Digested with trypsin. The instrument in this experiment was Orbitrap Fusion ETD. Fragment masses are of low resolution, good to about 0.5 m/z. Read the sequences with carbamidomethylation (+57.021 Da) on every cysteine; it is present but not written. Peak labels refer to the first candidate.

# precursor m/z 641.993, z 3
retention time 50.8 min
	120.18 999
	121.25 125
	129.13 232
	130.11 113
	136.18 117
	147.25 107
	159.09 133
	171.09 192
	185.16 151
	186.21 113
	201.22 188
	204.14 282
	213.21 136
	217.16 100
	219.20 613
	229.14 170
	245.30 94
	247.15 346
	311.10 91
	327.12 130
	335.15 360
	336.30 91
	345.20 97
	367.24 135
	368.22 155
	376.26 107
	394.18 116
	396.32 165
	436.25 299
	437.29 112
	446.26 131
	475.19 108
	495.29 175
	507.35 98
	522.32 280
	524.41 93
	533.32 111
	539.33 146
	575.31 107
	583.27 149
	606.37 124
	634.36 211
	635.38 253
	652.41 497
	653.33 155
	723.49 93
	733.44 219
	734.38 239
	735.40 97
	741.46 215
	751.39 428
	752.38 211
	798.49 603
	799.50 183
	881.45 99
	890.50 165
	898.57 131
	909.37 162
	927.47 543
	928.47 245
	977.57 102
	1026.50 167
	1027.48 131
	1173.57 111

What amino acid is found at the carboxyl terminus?
Lysine (K).

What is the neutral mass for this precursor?
Evaluating 3 × (m/z − 1.00728) gives 1922.957 Da.

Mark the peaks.
ion	m/z
y1+ +K	147.25
y2+ +G	204.14
y3+ +M	335.15
y4+ +T	436.25
y5+ +F	583.27
y7+ +GT	741.46
y8+ +G	798.49
y9+ +E	927.47
y10+ +V	1026.50
y11+ +F	1173.57
b6+	539.33
b7+ +L	652.41
b8+ +V	751.39
b4-H2O+	367.24
b4-NH3+	368.22
b7-H2O+	634.36
b7-NH3+	635.38
b8-H2O+	733.44
b8-NH3+	734.38
a2+	229.14
y1-H2O+ or b2++	129.13
b9+ or y18++	898.57
imm. F	120.18
y4+ isotope	437.29
b7+ isotope	653.33
b8-NH3+ isotope	735.40
b8+ isotope	752.38
y8+ isotope	799.50
y9+ isotope	928.47
y10+ isotope	1027.48

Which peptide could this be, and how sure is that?
QQAGPGLVFVEGGTFTMGK
Match confidence: confident
Not ruled out: none found

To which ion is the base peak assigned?
You are looking at imm. F at m/z 120.18, which corresponds to the immonium ion of phenylalanine.

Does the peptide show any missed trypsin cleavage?
Missed cleavages: none.

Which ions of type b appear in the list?
b6, b7 and b8.